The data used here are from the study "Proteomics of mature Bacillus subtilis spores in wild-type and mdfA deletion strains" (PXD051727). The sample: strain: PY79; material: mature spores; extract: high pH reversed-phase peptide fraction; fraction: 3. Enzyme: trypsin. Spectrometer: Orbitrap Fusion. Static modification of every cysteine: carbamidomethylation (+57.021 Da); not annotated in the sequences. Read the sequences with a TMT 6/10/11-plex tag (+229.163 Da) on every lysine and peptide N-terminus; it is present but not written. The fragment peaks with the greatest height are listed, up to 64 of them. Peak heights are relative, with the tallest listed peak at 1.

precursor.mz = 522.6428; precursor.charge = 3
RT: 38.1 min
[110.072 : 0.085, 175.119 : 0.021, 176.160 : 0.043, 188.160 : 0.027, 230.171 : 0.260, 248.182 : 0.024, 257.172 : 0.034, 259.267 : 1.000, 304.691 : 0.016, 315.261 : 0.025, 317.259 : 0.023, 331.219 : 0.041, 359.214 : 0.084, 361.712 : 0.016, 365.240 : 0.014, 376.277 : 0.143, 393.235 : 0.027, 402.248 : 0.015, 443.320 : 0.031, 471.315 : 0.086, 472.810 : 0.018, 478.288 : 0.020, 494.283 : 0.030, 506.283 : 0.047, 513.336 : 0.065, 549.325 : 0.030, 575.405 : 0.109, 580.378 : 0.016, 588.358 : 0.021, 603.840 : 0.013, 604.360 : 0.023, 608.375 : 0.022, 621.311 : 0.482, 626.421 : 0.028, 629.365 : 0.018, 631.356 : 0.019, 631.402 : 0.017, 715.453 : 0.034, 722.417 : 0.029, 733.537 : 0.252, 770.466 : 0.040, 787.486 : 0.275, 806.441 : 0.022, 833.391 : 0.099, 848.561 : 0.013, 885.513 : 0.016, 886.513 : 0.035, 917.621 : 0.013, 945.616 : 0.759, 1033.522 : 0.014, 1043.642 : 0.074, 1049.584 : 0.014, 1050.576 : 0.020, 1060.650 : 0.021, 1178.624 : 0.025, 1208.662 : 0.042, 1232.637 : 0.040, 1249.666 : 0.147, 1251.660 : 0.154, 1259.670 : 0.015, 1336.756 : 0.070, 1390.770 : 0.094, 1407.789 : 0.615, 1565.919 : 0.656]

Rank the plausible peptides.
EFDPN(+0.98)KK (0.99)

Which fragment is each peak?
376.277,y1
733.537,y2
848.561,y3
945.616,y4
1060.650,y5
604.360,y6^2
359.214,b1
506.283,b2
621.311,b3
833.391,b5
331.219,a1
478.288,a2
1565.919,precursor
230.171,cleaved tag

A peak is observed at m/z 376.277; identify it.
m/z 376.277 is due to y1, that is, the last residue (K), charge 1+.

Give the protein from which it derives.
Putative NAD(P)H nitroreductase YfkO (yfkO, O34475), residues 20 to 26.

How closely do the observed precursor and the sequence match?
-0.2 ppm, based on a calculated m/z of 522.6429.